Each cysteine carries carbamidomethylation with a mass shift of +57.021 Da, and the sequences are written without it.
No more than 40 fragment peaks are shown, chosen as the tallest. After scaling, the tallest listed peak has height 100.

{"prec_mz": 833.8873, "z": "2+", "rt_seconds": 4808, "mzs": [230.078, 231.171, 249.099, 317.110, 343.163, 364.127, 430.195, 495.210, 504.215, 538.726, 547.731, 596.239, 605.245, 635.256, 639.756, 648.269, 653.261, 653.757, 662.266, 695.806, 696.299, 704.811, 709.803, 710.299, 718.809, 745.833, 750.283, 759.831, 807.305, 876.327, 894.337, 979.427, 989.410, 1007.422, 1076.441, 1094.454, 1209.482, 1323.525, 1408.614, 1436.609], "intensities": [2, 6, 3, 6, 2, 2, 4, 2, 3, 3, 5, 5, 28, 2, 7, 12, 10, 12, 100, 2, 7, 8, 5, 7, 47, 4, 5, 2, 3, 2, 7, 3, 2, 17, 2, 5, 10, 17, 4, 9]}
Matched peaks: 231.17: y2, 249.10: b2, 364.13: b3, 635.26: b5, 750.28: b6, 807.31: b7, 894.34: b8, 1007.42: b9, 504.22: b9(2+), 1094.45: b10, 547.73: b10(2+), 1209.48: b11, 605.25: b11(2+), 1323.53: b12, 662.27: b12(2+), 1436.61: b13, 718.81: b13(2+), 876.33: b8-H2O, 989.41: b9-H2O, 495.21: b9-H2O(2+), 1076.44: b10-H2O, 538.73: b10-H2O(2+), 596.24: b11-H2O(2+), 653.26: b12-H2O(2+), 653.76: b12-NH3(2+), 709.80: b13-H2O(2+), 710.30: b13-NH3(2+), 759.83: b14-NH3(2+), 979.43: a9, 1408.61: a13, 230.08: int(DN), 317.11: int(SDN), 343.16: int(DNL), 430.20: int(LSDN)
Likeliest peptide: [Gln->pyro-Glu]-QHDDRDGSLSDNLVL 99%
Calculated monoisotopic mass: 1665.7594 Da; Matched intensity: 90%; Residues the ladder does not order: Q1-H2, D4-R5, V14-L15

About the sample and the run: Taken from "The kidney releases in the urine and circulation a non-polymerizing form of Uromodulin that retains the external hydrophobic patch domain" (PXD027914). Sample from Homo sapiens. The digest was prepared with chymotrypsin. Fragmentation by HCD.